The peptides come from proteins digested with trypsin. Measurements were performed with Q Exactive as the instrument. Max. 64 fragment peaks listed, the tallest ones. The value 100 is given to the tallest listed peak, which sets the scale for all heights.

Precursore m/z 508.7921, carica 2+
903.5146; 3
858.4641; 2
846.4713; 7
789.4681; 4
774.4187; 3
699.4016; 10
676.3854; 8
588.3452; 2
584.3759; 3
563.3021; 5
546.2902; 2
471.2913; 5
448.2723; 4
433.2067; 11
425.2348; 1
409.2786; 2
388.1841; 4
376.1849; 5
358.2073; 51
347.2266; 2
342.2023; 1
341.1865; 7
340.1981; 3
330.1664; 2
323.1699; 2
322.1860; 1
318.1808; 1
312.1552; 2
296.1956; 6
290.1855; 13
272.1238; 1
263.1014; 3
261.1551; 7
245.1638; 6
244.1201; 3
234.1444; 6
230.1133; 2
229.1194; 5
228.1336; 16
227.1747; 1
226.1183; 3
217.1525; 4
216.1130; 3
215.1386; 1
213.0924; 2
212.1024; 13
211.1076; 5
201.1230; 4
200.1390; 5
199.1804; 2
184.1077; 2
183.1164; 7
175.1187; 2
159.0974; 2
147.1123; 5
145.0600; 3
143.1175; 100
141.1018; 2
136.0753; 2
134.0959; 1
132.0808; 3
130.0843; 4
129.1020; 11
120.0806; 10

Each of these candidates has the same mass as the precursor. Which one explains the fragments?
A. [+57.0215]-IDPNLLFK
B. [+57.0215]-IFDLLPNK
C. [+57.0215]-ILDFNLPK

B
Counting the matched b and y ions gives 2 for A, 10 for B and 4 for C.

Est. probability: 90%
Annotated peaks:
120.0806	imm F
129.1020	y1-H2O
130.0843	y1-NH3
143.1175	a1
147.1123	y1
184.1077	int. PN-CO
199.1804	int. LL-CO
201.1230	int. DL-CO
212.1024	int. PN
227.1747	int. LL
229.1194	int. DL
261.1551	y2
263.1014	int. FD
290.1855	a2
318.1808	b2
340.1981	y3-H2O
342.2023	int. DLL
358.2073	y3
376.1849	int. FDL
433.2067	b3
471.2913	y4
546.2902	b4
584.3759	y5
699.4016	y6
846.4713	y7